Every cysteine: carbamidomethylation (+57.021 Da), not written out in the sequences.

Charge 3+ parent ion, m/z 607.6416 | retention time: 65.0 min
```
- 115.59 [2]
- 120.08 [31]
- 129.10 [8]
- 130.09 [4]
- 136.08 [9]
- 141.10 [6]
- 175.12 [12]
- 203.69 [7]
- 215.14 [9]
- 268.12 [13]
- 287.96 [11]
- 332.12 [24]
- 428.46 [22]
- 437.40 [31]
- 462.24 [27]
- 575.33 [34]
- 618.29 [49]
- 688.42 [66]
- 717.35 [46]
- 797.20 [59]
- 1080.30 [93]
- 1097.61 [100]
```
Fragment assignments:
688.42,y5
618.29,b5
575.33,y4
462.24,y3
175.12,y1
215.14,a2
Assignment: ELMMLPTDMALLWTR
Confidence in the match: fairly confident
Modifications: none
Molecular formula: C81H133N19O22S3
Theoretical neutral mass: 1819.9035 Da
Matched intensity: 30%
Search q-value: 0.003
Source protein: Cytochrome c peroxidase, mitochondrial (PPAR00522_LOCUS15961, A0A7S0V7B4)
Precursor neutral mass: 1819.903 Da
Stretches of unproven order: E1-L5, P6-A10, W13-T14

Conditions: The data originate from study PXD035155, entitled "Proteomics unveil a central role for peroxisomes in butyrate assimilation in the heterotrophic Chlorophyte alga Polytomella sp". Origin (species): Polytomella sp. SAG 198.80. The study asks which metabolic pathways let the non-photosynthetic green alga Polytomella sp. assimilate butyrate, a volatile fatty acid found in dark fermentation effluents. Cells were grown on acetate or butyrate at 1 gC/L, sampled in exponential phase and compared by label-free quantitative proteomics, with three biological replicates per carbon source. Experimental condition: strain: SAG 198.80; material: cells; medium: HBP medium with butyrate (1 gC/L); time: exponential growth phase. Enzyme: trypsin. Recorded on Q Exactive HF.